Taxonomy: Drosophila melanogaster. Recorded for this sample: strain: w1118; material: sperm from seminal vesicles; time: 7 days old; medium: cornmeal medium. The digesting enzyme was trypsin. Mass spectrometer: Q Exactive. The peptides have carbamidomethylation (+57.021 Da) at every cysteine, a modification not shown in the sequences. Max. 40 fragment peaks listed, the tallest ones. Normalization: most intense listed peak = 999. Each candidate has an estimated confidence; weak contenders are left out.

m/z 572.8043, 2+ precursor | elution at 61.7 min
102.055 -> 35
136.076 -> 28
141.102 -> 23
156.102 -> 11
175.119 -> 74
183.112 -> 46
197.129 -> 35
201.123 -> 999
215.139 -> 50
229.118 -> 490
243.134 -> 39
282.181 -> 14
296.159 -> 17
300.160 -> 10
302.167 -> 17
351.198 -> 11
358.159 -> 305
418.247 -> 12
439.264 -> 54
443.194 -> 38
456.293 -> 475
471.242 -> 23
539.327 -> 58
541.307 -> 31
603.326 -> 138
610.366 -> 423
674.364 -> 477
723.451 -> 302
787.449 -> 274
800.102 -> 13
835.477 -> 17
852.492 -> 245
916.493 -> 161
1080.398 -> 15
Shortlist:
  DLEIAM(+15.99)PALR [99%]
Modified residues: oxidation on M6 | Molecular formula: C49H85N13O16S | Precursor error: -1.5 ppm | Bond coverage: 6 of 9 | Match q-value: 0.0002 | Order not fixed by the main ion series: D1-L2, P7-L9
Peak identities: 175.119 is y(1) +R | 456.293 is y(4) +PAL | 603.326 is y(5) +M(+15.99) | 302.167 is y(5)++ | 674.364 is y(6) +A | 787.449 is y(7) +I | 916.493 is y(8) +E | 229.118 is b(2) +DL | 358.159 is b(3) +E | 471.242 is b(4) +I | 439.264 is y(4)-NH3 | 539.327 is y(5)-CH4SO | 610.366 is y(6)-CH4SO | 723.451 is y(7)-CH4SO | 852.492 is y(8)-CH4SO | 201.123 is a(2) | 215.139 is internal-LE-CO | 243.134 is internal-LE | 282.181 is internal-PAL | 102.055 is Imm-E